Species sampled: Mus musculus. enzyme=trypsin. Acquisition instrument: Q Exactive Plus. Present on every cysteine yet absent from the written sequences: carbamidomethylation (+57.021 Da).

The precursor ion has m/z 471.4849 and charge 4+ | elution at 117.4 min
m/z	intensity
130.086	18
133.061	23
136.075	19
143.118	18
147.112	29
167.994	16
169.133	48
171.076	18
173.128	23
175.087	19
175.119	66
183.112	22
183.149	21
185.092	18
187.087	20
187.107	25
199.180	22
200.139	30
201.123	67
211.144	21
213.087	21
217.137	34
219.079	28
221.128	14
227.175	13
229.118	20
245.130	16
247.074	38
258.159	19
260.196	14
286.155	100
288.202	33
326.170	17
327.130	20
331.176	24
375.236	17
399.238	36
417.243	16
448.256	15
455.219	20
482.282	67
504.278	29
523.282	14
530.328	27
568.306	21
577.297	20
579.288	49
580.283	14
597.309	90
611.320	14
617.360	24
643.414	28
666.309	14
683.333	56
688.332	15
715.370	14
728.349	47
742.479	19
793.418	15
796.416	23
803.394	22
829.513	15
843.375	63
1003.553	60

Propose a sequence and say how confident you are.
DIKPDNILMDMN(deam)GHIR [firm]

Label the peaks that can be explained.
597.309: y5
201.123: a2
482.282: y4
175.119: y1
843.375: y7
683.333: b6
728.349: y6
288.202: y2
796.416: b7
229.118: b2
327.130: PDN internal
580.283: y5-NH3
666.309: b6-NH3

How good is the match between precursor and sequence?
Using the theoretical m/z of 471.4842, one obtains an error of +1.5 ppm.